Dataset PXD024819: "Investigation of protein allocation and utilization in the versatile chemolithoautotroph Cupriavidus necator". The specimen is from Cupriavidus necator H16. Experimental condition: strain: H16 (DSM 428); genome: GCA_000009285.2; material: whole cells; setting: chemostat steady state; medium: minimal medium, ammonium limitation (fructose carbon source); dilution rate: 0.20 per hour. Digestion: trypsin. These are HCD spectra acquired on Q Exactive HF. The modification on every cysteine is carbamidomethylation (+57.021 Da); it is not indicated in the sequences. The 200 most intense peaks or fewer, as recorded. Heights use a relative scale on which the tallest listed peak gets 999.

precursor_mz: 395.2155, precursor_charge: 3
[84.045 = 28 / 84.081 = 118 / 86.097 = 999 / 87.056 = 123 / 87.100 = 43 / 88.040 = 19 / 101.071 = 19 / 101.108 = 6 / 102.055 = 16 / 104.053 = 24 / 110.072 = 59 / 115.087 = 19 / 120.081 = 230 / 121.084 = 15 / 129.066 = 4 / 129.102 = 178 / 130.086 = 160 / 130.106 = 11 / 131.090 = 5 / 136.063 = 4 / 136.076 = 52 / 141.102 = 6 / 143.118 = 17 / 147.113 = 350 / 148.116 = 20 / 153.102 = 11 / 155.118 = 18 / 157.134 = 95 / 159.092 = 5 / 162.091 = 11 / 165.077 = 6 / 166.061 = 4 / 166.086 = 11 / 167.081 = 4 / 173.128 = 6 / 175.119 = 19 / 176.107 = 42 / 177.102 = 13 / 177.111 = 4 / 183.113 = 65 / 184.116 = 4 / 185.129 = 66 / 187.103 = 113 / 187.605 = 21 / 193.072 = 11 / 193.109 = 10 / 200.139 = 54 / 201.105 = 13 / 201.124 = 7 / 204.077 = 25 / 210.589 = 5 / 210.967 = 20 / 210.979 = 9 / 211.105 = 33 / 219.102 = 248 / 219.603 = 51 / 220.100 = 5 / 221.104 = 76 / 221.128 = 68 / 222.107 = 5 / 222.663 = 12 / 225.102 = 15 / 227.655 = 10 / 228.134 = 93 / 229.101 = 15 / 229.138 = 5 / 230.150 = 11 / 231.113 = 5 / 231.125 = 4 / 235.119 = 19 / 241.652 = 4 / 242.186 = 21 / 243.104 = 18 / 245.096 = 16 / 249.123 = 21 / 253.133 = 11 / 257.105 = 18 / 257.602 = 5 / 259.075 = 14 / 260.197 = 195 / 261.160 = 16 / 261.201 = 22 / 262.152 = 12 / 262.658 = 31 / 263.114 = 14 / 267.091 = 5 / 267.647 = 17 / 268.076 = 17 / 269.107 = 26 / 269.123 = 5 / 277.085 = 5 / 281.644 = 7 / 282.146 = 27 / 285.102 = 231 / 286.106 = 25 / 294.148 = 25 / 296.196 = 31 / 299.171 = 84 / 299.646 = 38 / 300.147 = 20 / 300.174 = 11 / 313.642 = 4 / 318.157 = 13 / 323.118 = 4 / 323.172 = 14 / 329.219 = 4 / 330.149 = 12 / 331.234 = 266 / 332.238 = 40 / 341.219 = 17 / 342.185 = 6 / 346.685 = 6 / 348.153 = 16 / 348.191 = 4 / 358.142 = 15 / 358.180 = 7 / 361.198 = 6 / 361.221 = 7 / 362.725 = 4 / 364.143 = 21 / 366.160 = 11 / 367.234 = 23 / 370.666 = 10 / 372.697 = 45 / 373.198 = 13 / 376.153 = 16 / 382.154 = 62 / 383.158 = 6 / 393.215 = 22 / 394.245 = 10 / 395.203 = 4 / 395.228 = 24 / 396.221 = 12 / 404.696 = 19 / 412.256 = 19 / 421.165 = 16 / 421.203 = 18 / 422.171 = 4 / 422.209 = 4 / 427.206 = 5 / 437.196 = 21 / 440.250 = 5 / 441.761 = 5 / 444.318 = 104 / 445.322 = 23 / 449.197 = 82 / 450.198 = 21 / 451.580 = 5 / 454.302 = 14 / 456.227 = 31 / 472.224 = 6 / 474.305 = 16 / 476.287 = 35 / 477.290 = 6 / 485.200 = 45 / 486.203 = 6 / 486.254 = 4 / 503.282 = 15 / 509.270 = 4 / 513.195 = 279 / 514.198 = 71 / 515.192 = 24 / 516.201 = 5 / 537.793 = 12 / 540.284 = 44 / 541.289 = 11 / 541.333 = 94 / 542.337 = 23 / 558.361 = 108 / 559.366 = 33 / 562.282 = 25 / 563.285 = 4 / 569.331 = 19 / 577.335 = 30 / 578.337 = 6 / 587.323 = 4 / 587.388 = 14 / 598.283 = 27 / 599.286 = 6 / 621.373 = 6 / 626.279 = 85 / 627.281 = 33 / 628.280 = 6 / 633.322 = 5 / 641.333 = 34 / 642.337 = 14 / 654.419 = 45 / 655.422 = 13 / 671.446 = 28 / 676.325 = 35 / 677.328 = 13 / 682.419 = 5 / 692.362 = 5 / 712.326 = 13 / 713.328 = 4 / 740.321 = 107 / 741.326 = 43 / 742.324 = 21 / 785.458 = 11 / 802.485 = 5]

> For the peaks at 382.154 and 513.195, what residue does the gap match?
Gap 131.041: methionine (M), residue mass 131.040.

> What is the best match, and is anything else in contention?
M(ox)HPMLNIAIK
Posterior probability: 99%
Alternatives: -

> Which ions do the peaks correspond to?
84.081 (K-NH3 immonium); 86.097 (L/I immonium); 87.056 (N immonium); 87.100 (L/I immonium iso1); 101.108 (K immonium); 104.053 (M immonium); 110.072 (H immonium); 129.102 (y(1)-H2O); 130.086 (y(1)-NH3); 130.106 (y(1)-H2O iso1); 131.090 (y(1)-NH3 iso1); 147.113 (y(1)); 148.116 (y(1) iso1); 157.134 (int(IA-CO)); 185.129 (int(IA)); 200.139 (int(LN-CO)); 201.105 (int(PM-CO)); 221.104 (b(2)-CH4SO); 222.107 (b(2)-CH4SO iso1); 222.663 (y(4)++); 228.134 (int(LN)); 229.101 (int(PM)); 229.138 (int(LN) iso1); 235.119 (int(HP)); 242.186 (y(2)-H2O); 260.197 (y(2)); 261.201 (y(2) iso1); 267.091 (b(2)-H2O); 285.102 (b(2)); 286.106 (b(2) iso1); 299.171 (int(NIA)); 300.174 (int(NIA) iso1); 313.642 (b(5)++); 318.157 (b(3)-CH4SO); 331.234 (y(3)); 332.238 (y(3) iso1); 341.219 (int(LNI)); 342.185 (int(PML)); 364.143 (b(3)-H2O); 366.160 (int(HPM)); 370.666 (b(6)++); 382.154 (b(3)); 383.158 (b(3) iso1); 412.256 (int(LNIA)); 427.206 (b(7)++); 441.761 (y(8)-NH3++); 444.318 (y(4)); 445.322 (y(4) iso1); 449.197 (b(4)-CH4SO); 450.198 (b(4)-CH4SO iso1); 456.227 (int(PMLN)); 485.200 (a(4)); 486.203 (a(4) iso1); 513.195 (b(4)); 514.198 (b(4) iso1); 541.333 (y(5)-NH3); 542.337 (y(5)-NH3 iso1); 558.361 (y(5)); 559.366 (y(5) iso1); 562.282 (b(5)-CH4SO); 563.285 (b(5)-CH4SO iso1); 598.283 (a(5)); 599.286 (a(5) iso1); 626.279 (b(5)); 627.281 (b(5) iso1); 628.280 (b(5) iso2); 654.419 (y(6)-NH3); 655.422 (y(6)-NH3 iso1); 671.446 (y(6)); 676.325 (b(6)-CH4SO); 677.328 (b(6)-CH4SO iso1); 712.326 (a(6)); 713.328 (a(6) iso1); 740.321 (b(6)); 741.326 (b(6) iso1); 742.324 (b(6) iso2); 785.458 (y(7)-NH3); 802.485 (y(7))